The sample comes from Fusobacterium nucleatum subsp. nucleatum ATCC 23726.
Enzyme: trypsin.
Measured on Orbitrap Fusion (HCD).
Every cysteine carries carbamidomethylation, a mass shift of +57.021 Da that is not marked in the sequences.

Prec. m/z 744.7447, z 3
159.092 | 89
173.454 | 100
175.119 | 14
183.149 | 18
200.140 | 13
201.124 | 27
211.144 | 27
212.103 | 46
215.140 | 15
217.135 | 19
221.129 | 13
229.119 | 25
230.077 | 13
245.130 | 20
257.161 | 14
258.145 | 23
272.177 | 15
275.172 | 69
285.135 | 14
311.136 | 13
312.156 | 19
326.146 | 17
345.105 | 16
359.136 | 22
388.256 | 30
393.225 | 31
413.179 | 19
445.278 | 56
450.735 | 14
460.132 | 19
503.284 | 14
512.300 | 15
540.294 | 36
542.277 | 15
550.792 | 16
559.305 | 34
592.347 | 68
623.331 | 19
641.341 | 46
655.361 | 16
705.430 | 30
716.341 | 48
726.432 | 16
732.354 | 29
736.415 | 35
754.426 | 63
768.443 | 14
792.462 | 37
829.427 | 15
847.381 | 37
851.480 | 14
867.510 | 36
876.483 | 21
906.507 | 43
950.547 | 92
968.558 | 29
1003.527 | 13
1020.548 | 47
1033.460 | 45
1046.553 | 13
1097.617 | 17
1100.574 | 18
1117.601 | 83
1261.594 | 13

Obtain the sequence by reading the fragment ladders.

Precursor at m/z 744.7447 and 3+, hence neutral mass 2231.212 Da.

y ladder (C-terminus first), start = water + proton (19.018):
y ion 275.172: +256.154 = a gap (could be K + Q, in either order)
y ion 388.256: +113.084 = L/I
y ion 445.278: +57.022 = G
y ion 592.347: +147.069 = F
y ion 705.430: +113.083 = L/I
y ion 792.462: +87.032 = S
y ion 906.507: +114.045 = N
y ion 1020.548: +114.041 = N
y ion 1117.601: +97.053 = P
From the last y ion to the whole peptide (MH+): 1114.62 = a stretch of undetermined residues

b series, read from the N-terminus, starting from a proton (1.007):
b ion 393.225: +392.218 = a stretch of undetermined residues
b ion 540.294: +147.069 = F
b ion 641.341: +101.047 = T
b ion 754.426: +113.085 = L/I
b ion 867.510: +113.084 = L/I
b ion 968.558: +101.048 = T

Joining the ladders at b 968.558 and y 1117.601: 147.07 = F

Sequence with mass gaps: <gap 392.218>FTLLTFPNNSLFGL<gap 256.154>. Each L may be isoleucine.

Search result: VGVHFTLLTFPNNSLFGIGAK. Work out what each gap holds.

VGVH accounts for the 392.218 gap (calc. 392.217).
GAK accounts for the 256.154 gap (calc. 256.154).
The whole peptide comes to 2231.210 Da, against 2231.212 measured.

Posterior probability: 99%
Ions assigned: 950.55: b9-H2O; 1117.60: y11; 275.17: y3; 592.35: y6; 754.43: b7; 445.28: y5; 1020.55: y10; 641.34: b6; 212.10: internal PN; 906.51: y9; 792.46: y8; 540.29: b5; 867.51: b8; 736.42: b7-H2O; 559.31: y11++; 393.23: b4; 705.43: y7; 388.26: y4; 968.56: b9; 201.12: y2-NH3; 258.15: y3-NH3; 245.13: internal FP; 413.18: internal PNNS; 623.33: b6-H2O; 217.14: internal FP-CO; 1100.57: y11-NH3; 1097.62: b10-H2O; 326.15: internal PNN; 726.43: a7; 550.79: y11-NH3++; 512.30: a5; 215.14: internal TL; 257.16: y3-H2O; 285.14: internal HF; 200.14: y2-H2O; 1003.53: y10-NH3
Looks chimeric with: WGDFPIIAAGGIWDNDDIQK (3+), giving 359.14: b3; 503.28: y4; 716.34: b6; 732.35: y6; 829.43: b7; 847.38: y7; 1033.46: y8